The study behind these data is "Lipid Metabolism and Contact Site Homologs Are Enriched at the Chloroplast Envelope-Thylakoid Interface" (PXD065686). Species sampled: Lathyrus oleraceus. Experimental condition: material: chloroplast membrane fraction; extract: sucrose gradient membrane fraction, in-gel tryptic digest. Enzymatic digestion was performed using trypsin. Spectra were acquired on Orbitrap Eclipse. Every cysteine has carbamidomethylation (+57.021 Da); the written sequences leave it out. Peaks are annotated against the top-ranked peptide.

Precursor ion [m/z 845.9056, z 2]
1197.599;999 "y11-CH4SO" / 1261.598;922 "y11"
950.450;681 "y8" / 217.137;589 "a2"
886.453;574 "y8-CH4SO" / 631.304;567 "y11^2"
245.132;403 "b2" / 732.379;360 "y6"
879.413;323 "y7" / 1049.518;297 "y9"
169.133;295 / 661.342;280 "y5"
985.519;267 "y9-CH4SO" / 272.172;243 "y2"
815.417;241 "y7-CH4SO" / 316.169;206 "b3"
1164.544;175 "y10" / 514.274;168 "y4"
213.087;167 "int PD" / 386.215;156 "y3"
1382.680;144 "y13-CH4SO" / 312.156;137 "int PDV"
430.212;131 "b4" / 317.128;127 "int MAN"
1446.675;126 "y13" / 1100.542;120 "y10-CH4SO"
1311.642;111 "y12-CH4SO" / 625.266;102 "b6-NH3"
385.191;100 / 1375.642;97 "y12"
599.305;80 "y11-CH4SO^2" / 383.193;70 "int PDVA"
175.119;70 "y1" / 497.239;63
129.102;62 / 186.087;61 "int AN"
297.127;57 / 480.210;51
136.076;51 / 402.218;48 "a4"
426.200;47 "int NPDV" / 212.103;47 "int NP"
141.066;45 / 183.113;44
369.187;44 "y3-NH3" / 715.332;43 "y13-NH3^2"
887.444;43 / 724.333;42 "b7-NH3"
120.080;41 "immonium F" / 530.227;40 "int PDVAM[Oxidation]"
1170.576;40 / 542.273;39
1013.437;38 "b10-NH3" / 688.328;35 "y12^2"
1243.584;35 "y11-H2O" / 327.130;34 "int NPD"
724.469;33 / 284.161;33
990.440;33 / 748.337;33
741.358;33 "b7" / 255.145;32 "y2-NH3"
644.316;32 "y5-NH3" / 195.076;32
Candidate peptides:
1. IMANPDVAM[Oxidation]AFQNPR: confident
PTMs: oxidation on M9
Monoisotopic mass: 1689.7967 Da
Precursor error: -0.0 ppm
Observed mass: 1689.797 Da
Order not fixed by the main ion series: I1-M2